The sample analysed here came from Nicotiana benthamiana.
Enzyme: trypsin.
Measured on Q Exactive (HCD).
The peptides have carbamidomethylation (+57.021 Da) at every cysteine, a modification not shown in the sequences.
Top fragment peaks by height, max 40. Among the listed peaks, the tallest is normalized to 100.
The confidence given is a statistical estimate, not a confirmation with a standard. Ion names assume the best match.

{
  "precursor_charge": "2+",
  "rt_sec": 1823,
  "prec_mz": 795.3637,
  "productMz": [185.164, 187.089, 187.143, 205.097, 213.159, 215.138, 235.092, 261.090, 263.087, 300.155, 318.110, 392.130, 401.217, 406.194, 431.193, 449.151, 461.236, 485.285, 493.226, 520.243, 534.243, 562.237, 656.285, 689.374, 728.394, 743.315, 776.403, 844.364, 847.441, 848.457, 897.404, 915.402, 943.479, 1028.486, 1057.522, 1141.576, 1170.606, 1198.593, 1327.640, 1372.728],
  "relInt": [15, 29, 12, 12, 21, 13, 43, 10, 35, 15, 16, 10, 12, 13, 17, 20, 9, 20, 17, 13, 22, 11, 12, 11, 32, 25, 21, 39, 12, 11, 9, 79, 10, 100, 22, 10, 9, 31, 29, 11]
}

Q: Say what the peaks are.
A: 235.09: a2; 261.09: int(ME); 263.09: b2; 300.16: int(EGI); 318.11: int(MEG); 392.13: b3; 406.19: y4; 431.19: int(MEGI); 449.15: b4; 493.23: y5; 534.24: a5; 562.24: b5; 656.29: y6; 743.32: y7; 844.36: y8; 897.40: y9-H2O; 915.40: y9; 1028.49: y10; 1141.58: y11; 1198.59: y12; 1327.64: y13

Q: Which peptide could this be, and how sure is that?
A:
1. MMEGIIATSYSSGDK [0.99]

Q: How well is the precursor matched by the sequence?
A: The m/z calculates to 795.3629, so the error is +1.0 ppm.

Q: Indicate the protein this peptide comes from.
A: H/ACA ribonucleoprotein complex subunit (LOC104217258, A0A1U7VCI1, Nicotiana sylvestris), residues 100 to 114.

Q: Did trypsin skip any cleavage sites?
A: No site was missed.

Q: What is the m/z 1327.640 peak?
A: It is y13 at m/z 1327.640: the last 13 residues (EGIIATSYSSGDK), charge 1+.